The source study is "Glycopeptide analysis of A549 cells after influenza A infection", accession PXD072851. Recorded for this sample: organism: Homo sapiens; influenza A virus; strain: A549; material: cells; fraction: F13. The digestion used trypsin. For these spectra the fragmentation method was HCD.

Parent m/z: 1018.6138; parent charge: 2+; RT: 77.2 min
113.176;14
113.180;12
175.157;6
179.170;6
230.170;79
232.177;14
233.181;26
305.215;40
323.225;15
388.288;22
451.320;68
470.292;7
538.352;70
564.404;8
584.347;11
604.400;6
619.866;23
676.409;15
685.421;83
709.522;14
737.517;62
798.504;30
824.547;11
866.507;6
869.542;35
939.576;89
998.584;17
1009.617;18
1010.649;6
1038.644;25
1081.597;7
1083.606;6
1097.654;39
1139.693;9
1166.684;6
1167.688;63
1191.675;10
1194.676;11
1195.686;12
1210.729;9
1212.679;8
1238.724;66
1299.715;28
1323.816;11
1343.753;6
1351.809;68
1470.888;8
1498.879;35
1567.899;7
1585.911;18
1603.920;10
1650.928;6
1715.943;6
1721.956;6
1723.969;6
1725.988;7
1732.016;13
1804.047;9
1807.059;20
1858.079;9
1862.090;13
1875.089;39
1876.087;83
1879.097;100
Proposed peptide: [TMTpro]-K[TMTpro]SDVEAIFSK[TMTpro]
Confidence: 0.99
Other candidates: none in contention
Elemental formula: C74[13C]21H157N15[15N]6O26 | Calculated mass: 2035.2135 Da | Error: -0.2 ppm | Matched intensity: 63% | Bond coverage: 9 of 9 | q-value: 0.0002 | Neutral mass: 2035.213 Da | Stretches of unproven order: none
Ions assigned: whole tag at 305.215 | y1 at 451.320 | y2 at 538.352 | b5^2+ at 584.347 | b6^2+ at 619.866 | b7^2+ at 676.409 | y3 at 685.421 | a1 at 709.522 | b1 at 737.517 | y4 at 798.504 | b2 at 824.547 | y5 at 869.542 | b3 at 939.576 | y6 at 998.584 | precursor-H2O^2+ at 1009.617 | a4 at 1010.649 | b4 at 1038.644 | y7 at 1097.654 | a5 at 1139.693 | b5 at 1167.688 | y8-H2O at 1194.676 | y8-H2O iso1 at 1195.686 | a6 at 1210.729 | y8 at 1212.679 | b6 at 1238.724 | y9 at 1299.715 | a7 at 1323.816 | b7 at 1351.809 | a8 at 1470.888 | b8 at 1498.879 | b9-H2O at 1567.899 | b9 at 1585.911